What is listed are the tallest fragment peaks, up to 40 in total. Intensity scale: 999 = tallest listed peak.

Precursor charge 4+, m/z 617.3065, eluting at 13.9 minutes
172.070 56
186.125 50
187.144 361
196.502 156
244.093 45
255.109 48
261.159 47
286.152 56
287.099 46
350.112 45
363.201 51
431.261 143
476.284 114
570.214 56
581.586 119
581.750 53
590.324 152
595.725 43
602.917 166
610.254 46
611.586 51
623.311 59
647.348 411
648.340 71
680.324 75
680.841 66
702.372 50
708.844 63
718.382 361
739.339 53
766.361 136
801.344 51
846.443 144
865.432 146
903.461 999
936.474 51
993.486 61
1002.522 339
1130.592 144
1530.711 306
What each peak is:
ion	m/z
internal-GGG	172.07
internal-N[Deamidated]GA	244.09
internal-FL	261.16
internal-GGGN[Deamidated]	287.10
b3	363.20
b4	476.28
y7	590.32
y16(2+)	623.31
y8	647.35
y18(2+)	680.32
y19(2+)	708.84
y9	718.38
y11	846.44
b9	865.43
y12	903.46
b10	936.47
b11	993.49
y13	1002.52
y15	1130.59
y21	1530.71
Match: SKFLSTGSGAGGGGGN[Deamidated]GAVGGAAGGGGSGKK (0.95)
Formula: C100H164N34O39
Calculated mass: 2465.1895 Da
Intensity explained: 67%
Bond coverage: 15 of 30
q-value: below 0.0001
Source protein: Exocyst complex component Sec10 (SMACR_02777, A0A8S9A1X8)
Position in protein: 819-849
Species: Sordaria macrospora
Order not shown by the fragments: S1-F3, S5-G9, G17-A18, G21-A22, G25-K31

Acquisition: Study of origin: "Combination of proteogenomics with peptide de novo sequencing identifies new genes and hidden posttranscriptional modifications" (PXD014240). The sample derives from Sordaria macrospora. Experimental condition: strain: R19027 (wild type); genotype: wild type; genome: PRJNA391581; material: mycelium; time: 7 days; medium: BMM liquid medium; method: trypsin digestion, pH 8. Peptides were generated by digestion with trypsin.